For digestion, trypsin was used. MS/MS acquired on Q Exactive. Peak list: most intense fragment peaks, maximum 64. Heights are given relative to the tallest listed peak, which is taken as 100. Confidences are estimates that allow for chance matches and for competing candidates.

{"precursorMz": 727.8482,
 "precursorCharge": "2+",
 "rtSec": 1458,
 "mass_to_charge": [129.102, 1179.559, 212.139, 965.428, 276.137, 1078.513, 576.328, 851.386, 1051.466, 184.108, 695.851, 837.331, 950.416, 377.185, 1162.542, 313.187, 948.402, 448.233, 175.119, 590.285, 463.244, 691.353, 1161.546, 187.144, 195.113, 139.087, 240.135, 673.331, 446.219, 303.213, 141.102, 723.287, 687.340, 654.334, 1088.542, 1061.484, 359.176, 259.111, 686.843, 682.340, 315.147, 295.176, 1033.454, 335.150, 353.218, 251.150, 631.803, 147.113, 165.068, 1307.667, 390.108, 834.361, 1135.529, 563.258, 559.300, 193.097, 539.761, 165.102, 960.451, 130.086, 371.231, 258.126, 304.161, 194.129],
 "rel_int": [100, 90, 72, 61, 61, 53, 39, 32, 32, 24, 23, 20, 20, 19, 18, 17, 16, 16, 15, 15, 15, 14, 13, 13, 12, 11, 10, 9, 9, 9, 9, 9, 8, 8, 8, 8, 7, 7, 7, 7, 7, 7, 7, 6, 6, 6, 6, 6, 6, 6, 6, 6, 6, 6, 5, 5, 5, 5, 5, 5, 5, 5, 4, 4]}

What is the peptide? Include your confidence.
M[Oxidation]KTLNC[Carbamidomethyl]DIC[Carbamidomethyl]RK, confident

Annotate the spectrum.
147.113 is y1 | 303.213 is y2 | 463.244 is y3 | 576.328 is y4 | 691.353 is y5 | 851.386 is y6 | 965.428 is y7 | 1078.513 is y8 | 539.761 is y8(2+) | 1179.559 is y9 | 590.285 is y9(2+) | 654.334 is y10(2+) | 276.137 is b2 | 377.185 is b3 | 129.102 is y1-H2O | 130.086 is y1-NH3 | 446.219 is y3-NH3 | 559.300 is y4-NH3 | 834.361 is y6-NH3 | 948.402 is y7-NH3 | 1061.484 is y8-NH3 | 1161.546 is y9-H2O | 1162.542 is y9-NH3 | 212.139 is b2-CH4SO | 258.126 is b2-H2O | 259.111 is b2-NH3 | 313.187 is b3-CH4SO | 359.176 is b3-H2O | 695.851 is prec-CH4SO(2+) | 390.108 is NC[Carbamidomethyl]D internal

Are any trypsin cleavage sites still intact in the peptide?
The enzyme failed to cut after K2 and R10, giving a count of 2.